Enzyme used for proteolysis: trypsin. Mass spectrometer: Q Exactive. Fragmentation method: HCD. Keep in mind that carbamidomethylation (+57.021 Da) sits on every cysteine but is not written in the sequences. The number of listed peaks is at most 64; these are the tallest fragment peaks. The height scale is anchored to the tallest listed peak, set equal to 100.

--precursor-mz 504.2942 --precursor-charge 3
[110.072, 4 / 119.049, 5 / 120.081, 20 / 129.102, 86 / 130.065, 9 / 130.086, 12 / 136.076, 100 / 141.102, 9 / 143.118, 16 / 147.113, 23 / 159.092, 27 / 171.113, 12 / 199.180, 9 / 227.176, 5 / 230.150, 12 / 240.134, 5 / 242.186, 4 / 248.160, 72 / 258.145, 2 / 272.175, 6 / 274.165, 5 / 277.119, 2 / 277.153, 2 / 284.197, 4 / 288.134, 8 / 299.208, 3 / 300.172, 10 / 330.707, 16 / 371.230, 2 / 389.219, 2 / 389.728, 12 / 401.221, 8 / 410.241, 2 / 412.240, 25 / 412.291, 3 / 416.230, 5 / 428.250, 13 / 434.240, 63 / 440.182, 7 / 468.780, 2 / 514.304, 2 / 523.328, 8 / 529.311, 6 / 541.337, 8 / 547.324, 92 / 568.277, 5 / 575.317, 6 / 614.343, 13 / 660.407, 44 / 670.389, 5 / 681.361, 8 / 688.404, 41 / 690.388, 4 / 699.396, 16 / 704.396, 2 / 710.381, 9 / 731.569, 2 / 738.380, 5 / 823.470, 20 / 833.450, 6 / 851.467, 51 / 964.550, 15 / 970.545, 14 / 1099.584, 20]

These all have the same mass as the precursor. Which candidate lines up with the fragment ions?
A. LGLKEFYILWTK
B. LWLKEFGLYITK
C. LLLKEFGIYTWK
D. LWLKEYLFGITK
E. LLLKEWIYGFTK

A fits best.

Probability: 99%
Ion assignments: 147.113 -> y1 | 248.160 -> y2 | 434.240 -> y3 | 547.324 -> y4 | 274.165 -> y4^2+ | 660.407 -> y5 | 330.707 -> y5^2+ | 823.470 -> y6 | 412.240 -> y6^2+ | 970.545 -> y7 | 1099.584 -> y8 | 614.343 -> y9^2+ | 699.396 -> y11^2+ | 171.113 -> b2 | 284.197 -> b3 | 412.291 -> b4 | 541.337 -> b5 | 688.404 -> b6 | 851.467 -> b7 | 964.550 -> b8 | 129.102 -> y1-18 | 130.086 -> y1-17 | 230.150 -> y2-18 | 416.230 -> y3-18 | 529.311 -> y4-18 | 690.388 -> y11-18^2+ | 523.328 -> b5-18 | 670.389 -> b6-18 | 833.450 -> b7-18 | 143.118 -> a2 | 199.180 -> int IL-28 | 227.176 -> int IL | 240.134 -> int KE-18 | 242.186 -> int LK | 258.145 -> int KE | 272.175 -> int LW-28 | 277.119 -> int EF | 277.153 -> int YI | 288.134 -> int WT | 299.208 -> int GLK | 300.172 -> int LW | 371.230 -> int LKE | 401.221 -> int LWT | 428.250 -> int GLKE | 440.182 -> int EFY | 514.304 -> int ILWT | 568.277 -> int KEFY | 120.081 -> imm F | 136.076 -> imm Y | 159.092 -> imm W